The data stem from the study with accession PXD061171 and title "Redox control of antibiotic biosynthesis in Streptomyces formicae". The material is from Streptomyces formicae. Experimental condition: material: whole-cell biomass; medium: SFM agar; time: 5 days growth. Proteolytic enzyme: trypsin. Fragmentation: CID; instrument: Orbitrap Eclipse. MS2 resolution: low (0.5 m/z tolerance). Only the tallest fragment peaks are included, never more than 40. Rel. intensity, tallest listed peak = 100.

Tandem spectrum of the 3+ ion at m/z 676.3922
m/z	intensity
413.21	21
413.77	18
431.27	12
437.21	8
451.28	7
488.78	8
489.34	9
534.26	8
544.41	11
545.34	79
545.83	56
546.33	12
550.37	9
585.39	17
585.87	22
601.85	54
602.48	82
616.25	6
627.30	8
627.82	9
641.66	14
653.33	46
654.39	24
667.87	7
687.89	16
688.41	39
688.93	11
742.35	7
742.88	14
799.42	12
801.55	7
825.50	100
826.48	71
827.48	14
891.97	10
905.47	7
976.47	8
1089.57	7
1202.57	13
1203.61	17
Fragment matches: 825.50: y8 | 545.34: b8^2+ | 601.85: b9^2+ | 653.33: b4 | 688.41: y13^2+ | 654.39: b4 iso1 | 413.21: y4-H2O or y8^2+ | 641.66: b10-H2O^2+ | 1202.57: b9 | 431.27: y4 | 799.42: b13^2+ | 544.41: y5 | 891.97: b15^2+ | 976.47: b7 | 488.78: b7^2+ | 742.35: b12^2+ | 1089.57: b8
Leading candidate: (tmtpro)-GYGAPPELLPALLNAAR
Certainty: probable, 90%
Elemental formula: C87[13C]7H152N22[15N]2O25 | Calculated mass: 2026.1536 Da | Precursor mass error: +0.6 ppm | Explained intensity: 52% | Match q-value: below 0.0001 | From protein: Uncharacterized protein (KY5_4892c, A0A291QDM4) | Location: 114-130 | Neutral mass: 2026.155 Da | Order not shown by the fragments: G1-A4, P5-E7, P10-L12, N14-A15, A16-R17